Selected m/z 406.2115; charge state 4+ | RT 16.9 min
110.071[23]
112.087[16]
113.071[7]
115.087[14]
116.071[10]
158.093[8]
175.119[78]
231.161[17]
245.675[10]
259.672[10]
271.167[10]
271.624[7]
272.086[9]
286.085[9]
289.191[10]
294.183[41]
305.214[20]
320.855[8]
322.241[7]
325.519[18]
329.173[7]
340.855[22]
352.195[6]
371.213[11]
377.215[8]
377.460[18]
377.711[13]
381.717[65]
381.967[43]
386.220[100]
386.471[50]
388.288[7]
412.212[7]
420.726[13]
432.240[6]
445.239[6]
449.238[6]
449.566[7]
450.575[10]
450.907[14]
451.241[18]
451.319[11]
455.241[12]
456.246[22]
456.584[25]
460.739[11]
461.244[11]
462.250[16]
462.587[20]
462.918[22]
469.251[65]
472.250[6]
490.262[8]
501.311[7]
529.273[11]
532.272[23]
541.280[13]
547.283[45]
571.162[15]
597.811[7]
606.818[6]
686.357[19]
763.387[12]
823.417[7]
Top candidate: [TMTpro]-RGS[Phospho]PHRGSLDR - 0.99
Modified residues: a TMTpro tag on the N-terminus and phosphorylation on S3; Formula: C57[13C]7H110N23[15N]2O22P; Calculated monoisotopic mass: 1620.8170 Da; Observed mass: 1620.817 Da
Fragment annotation: y1 = 175.119; y4 = 490.262; y5 = 547.283; y6++ = 352.195; y7++ = 420.726; y8++ = 469.251; b1++ = 231.161; b2++ = 259.672; y1-NH3 = 158.093; y4-H2O = 472.250; y5-H2O = 529.273; y6-NH3 = 686.357; y7-NH3 = 823.417; y7-NH3++ = 412.212; y8-NH3++ = 460.739; y10-H3PO4++ = 532.272; b2-NH3 = 501.311; b3-H3PO4++ = 294.183; parent-H3PO4++++ = 381.717; parent+++ = 541.280; imm(H) = 110.071; imm(R-NH3) = 112.087; cleaved tag = 305.214; parent-H3PO4++++ isotope = 381.967; y8-NH3++ isotope = 461.244

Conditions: The origin of the sample is Homo sapiens. Sample details: strain: HEC-50B; material: cells; time: 12 days culture; extract: phosphopeptides (Fe-NTA enrichment); mixed conditions: wild type and MAPK14 knockout, 2D monolayer and 3D spheroid; fraction: 2. The protein sample was treated with trypsin for digestion. These are HCD spectra acquired on Orbitrap Exploris 480.